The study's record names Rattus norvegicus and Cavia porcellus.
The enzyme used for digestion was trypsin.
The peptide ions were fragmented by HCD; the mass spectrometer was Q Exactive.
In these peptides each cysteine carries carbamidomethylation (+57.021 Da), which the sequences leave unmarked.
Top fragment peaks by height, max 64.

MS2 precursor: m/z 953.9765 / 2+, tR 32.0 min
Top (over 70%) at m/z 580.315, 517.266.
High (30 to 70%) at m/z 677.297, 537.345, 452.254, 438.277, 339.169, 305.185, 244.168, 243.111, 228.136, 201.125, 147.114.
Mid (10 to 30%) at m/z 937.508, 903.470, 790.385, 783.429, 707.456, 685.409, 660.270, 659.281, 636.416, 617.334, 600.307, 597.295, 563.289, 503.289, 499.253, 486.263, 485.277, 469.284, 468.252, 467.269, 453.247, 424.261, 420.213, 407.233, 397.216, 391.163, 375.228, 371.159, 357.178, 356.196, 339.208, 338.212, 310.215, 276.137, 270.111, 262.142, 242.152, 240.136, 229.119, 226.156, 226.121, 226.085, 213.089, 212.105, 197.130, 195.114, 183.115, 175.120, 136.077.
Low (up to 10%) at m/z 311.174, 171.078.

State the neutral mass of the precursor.
The expression (m/z − 1.00728) × 2 evaluates to 1905.938 Da.

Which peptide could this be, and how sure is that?
DLKQEDFQLLCPDGTK
Estimated confidence: 99%
Other candidates: nothing close

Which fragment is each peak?
y1 at 147.114 | a2 at 201.125 | b2 at 229.119 | internal PDG at 270.111 | y3 at 305.185 | b3-H2O at 339.208 | internal PDGT at 371.159 | internal DFQ at 391.163 | y4 at 420.213 | b4-H2O at 467.269 | b4-NH3 at 468.252 | b4 at 485.277 | y5-H2O at 499.253 | y5 at 517.266 | b5-NH3 at 597.295 | y6-H2O at 659.281 | y6-NH3 at 660.270 | y6 at 677.297 | y7 at 790.385 | y8 at 903.470

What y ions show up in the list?
y1, y3, y4, y5, y6, y7 and y8.

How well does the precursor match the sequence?
Computed m/z 953.9644, giving +12.7 ppm error.

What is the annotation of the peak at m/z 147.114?
The ion y1 accounts for m/z 147.114: the last residue (K), charge 1+.

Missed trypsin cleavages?
1, C-terminal to K3.